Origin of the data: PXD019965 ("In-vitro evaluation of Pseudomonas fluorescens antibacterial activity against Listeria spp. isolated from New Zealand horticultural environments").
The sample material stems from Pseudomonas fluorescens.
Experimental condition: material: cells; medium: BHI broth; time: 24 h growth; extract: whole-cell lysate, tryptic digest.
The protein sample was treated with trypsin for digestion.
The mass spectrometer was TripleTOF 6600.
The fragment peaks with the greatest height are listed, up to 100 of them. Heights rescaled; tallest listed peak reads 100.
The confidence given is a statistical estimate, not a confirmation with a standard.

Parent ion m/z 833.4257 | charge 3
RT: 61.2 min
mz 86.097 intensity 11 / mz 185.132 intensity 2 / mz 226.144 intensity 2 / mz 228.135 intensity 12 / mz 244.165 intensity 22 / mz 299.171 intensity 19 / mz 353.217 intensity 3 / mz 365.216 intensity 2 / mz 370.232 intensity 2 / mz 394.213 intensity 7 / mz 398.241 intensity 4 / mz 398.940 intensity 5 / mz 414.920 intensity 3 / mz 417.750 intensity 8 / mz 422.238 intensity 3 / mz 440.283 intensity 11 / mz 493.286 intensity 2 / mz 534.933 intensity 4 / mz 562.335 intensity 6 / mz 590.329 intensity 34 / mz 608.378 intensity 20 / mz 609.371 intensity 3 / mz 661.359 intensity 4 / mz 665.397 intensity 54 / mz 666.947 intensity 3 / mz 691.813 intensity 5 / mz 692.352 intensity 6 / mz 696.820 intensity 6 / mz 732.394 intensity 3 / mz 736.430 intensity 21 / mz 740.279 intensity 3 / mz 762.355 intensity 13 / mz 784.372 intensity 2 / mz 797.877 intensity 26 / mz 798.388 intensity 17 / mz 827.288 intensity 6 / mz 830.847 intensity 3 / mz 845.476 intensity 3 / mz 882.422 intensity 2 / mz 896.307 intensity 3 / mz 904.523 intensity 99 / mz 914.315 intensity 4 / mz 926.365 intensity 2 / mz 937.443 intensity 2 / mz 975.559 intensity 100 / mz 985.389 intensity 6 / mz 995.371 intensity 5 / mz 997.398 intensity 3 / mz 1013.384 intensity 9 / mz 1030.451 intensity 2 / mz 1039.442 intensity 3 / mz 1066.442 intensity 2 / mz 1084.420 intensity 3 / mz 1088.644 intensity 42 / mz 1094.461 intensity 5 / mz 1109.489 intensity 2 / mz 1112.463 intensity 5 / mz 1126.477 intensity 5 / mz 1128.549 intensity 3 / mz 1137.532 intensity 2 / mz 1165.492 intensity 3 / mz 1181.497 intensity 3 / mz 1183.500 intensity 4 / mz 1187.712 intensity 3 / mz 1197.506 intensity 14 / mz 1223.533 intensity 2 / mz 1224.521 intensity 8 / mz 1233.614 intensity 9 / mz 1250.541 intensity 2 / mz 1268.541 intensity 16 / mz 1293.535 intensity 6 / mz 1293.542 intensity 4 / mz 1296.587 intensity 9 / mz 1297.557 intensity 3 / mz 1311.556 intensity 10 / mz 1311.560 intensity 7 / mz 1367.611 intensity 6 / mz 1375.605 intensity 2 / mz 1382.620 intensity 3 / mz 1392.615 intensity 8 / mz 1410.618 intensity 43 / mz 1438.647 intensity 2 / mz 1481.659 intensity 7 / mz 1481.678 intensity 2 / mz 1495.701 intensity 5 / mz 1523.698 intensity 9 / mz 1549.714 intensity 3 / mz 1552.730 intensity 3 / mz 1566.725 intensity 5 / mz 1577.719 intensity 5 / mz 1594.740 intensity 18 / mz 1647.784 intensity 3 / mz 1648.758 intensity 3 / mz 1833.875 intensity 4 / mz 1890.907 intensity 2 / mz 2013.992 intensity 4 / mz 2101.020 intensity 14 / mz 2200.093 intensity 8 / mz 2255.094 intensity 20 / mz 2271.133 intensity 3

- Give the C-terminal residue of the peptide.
  Lysine (K).

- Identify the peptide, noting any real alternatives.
  LNAVSSGGNHGDDSVLAAPAGPAPVPK 98%

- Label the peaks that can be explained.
  immonium L/I 86.097
b2 228.135
y2 244.165
b3 299.171
internal LAAP 353.217
internal PAPV 365.216
b4 398.241
y4 440.283
y6 608.378
y7 665.397
y8 736.430
b16^2 762.355
b17^2 797.877
y10 904.523
b10 937.443
y11 975.559
y12 1088.644
b12 1109.489
y13 1187.712
b13 1224.521
b14-18 1293.542
b14 1311.556
a15 1382.620
b15-18 1392.615
b15 1410.618
a16 1495.701
b16 1523.698
b17-17 1577.719
b17 1594.740
b18-18 1647.784
b18-17 1648.758
b20 1833.875
b21 1890.907
y22 2013.992
y23 2101.020
y24 2200.093
b25 2255.094
y25 2271.133

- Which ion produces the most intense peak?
  m/z: 975.559 | Ion: y11 | Description: the last 11 residues (AAPAGPAPVPK), charge 1+

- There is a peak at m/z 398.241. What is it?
  m/z 398.241 is labelled b4, which refers to the first 4 residues (LNAV), charge 1+.

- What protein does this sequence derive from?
  Ribonucleoside-diphosphate reductase (PS683_02740, A0A5E7QUM7), residues 926 to 952 (not unique: other genes encoding it, 34).